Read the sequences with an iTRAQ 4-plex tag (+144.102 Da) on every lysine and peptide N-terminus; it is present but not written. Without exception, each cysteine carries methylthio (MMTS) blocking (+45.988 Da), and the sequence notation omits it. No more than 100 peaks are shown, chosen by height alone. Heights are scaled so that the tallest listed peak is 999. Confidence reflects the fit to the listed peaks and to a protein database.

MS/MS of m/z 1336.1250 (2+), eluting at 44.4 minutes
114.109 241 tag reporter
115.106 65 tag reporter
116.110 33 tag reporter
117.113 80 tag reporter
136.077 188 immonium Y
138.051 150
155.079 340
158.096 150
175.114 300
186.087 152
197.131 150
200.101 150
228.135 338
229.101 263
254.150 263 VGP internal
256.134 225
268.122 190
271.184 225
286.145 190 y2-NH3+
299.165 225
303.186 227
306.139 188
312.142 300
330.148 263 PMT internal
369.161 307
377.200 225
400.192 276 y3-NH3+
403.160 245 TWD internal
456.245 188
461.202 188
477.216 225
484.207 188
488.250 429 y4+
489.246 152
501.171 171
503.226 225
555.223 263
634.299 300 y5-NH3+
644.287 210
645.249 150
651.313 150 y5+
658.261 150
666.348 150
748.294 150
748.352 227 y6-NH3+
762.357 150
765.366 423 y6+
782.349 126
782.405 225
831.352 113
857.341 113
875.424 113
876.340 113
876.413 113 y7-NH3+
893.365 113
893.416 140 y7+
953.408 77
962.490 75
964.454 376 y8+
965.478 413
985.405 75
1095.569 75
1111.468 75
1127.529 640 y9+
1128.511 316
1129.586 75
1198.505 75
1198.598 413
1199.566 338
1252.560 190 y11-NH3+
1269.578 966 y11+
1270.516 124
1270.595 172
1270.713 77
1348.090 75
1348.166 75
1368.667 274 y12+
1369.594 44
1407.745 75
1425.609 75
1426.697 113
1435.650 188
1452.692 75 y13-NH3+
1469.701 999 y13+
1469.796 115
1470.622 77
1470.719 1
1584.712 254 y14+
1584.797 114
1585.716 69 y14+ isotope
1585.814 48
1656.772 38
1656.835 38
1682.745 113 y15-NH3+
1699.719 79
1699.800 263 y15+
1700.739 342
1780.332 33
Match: VGVGPMTWDDTVAAYAQNYANQR (confidence 0.99)
Modifications: only the fixed ones
Protein match: Pathogenesis-related protein 1 (COLO4_17813, A0A1R3JBH6)
Neutral mass: 2670.235 Da
Residues the ladder does not order: V1-W8, A20-R23

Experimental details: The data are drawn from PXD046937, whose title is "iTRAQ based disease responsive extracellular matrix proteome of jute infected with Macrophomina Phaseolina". The analysed material came from Corchorus olitorius. ECM proteins extracted with CaCl2 buffer from seedlings, acetone washed, trypsin digested, iTRAQ 4-plex labelled, pooled, SCX fractionated into 8 fractions, nanoLC-MS/MS on TripleTOF 6600 in IDA mode. Recorded for this sample: run type: fraction series; material: seedling extracellular matrix; extract: CaCl2-extracted cell wall proteins; itraq mix: uninfected control (114), Macrophomina phaseolina infected 24 h (115), 48 h (116), 96 h (117); fraction: SCX fraction 3. The protein sample was treated with trypsin for digestion. The mass spectrometer was TripleTOF 6600.